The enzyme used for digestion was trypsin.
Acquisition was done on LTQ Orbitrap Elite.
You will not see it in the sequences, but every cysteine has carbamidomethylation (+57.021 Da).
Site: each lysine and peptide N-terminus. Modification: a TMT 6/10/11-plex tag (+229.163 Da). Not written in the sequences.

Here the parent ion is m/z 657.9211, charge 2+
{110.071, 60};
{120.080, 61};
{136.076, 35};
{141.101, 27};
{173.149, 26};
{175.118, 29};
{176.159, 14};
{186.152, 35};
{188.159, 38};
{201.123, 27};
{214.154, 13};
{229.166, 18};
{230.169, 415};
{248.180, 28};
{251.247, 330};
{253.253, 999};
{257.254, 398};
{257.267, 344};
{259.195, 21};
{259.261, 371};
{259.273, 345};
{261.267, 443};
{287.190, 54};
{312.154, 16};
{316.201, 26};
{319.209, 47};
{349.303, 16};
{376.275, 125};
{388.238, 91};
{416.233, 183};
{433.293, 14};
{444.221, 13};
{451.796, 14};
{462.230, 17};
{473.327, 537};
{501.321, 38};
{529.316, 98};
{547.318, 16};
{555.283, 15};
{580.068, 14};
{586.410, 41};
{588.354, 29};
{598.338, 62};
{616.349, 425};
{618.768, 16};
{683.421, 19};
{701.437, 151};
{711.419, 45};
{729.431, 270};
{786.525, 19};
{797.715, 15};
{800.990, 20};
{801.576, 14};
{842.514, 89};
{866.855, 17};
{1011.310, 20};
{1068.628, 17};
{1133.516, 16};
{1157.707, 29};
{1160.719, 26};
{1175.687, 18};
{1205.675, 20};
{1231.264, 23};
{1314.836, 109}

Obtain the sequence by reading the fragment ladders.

Precursor neutral mass is 1313.828 Da (m/z 657.9211, charge state 2+).

From a start of water plus a proton (19.018), the y ions read from the C-terminal end:
y1 376.275: +357.257 = K(+229.16)
y2 473.327: +97.052 = P
y3 586.410: +113.083 = L/I
y5 786.525: +200.115 = a gap that fits L/I + S, or T + V (order open)
Taking the last y ion from MH+ leaves 528.31 = a gap that fits L/I + W, after taking off the terminal +229.16 (order open)

b series read N-terminus first; origin at a proton (1.007):
b1 287.190: +286.183 = G with the terminal +229.16
b2 416.233: +129.043 = E
b3 529.316: +113.083 = L/I
b4 616.349: +87.033 = S
b5 729.431: +113.082 = L/I
b6 842.514: +113.083 = L/I
The last b ion falls 454.31 short of MH+ minus water, which corresponds to a gap that fits K(+229.16) + P (order open)

Record: peptide GELSIIPK, matched; mass 1313.832 Da, calculated. The masses do not tell L from I, so that choice is not read from the ladders.

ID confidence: 99%
Annotated peaks: cleaved tag at 230.169 | a(1) at 259.195 | b(1) at 287.190 | y(1) at 376.275 | a(2) at 388.238 | b(2) at 416.233 | y(2) at 473.327 | a(3) at 501.321 | b(3) at 529.316 | y(3) at 586.410 | a(4) at 588.354 | b(4)-H2O at 598.338 | b(4) at 616.349 | a(5) at 701.437 | b(5)-H2O at 711.419 | b(5) at 729.431 | y(5) at 786.525 | b(6) at 842.514 | p at 1314.836